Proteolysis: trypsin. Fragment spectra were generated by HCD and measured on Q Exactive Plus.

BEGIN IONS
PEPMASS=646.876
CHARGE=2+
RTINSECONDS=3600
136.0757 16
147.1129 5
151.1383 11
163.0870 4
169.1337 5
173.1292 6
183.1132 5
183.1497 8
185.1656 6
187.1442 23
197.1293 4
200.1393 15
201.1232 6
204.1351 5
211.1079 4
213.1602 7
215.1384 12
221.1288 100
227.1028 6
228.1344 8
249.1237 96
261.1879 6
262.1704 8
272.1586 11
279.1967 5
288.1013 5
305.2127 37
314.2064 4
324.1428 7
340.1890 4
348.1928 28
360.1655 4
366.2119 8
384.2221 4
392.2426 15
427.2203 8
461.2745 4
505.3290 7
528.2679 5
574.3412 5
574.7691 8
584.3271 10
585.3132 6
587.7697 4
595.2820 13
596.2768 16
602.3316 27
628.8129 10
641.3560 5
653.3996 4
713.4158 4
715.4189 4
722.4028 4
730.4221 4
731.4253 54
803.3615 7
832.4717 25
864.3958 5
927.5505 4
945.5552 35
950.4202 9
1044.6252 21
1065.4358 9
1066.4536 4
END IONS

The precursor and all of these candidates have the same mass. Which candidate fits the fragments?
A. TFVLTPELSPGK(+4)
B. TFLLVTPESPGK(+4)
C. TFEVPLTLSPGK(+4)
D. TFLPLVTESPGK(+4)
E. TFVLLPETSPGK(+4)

A fits best.

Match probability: 0.99
Identified fragments: 221.13 = a2, 249.12 = b2, 731.43 = y7, 305.21 = y3, 945.56 = y9, 348.19 = b3, 832.47 = y8, 187.14 = LT-28 internal, 1044.63 = y10, 392.24 = y4, 215.14 = LT internal, 151.14 = y1, 427.22 = PELS internal, 366.21 = y7^2, 505.33 = y5, 213.16 = VL internal, 173.13 = LS-28 internal, 185.17 = VL-28 internal, 227.10 = PE internal, 201.12 = LS internal, 183.11 = LS-18 internal, 713.42 = y7-18, 197.13 = LT-18 internal, 461.27 = b4, 340.19 = PEL internal, 314.21 = VLT internal, 927.55 = y9-18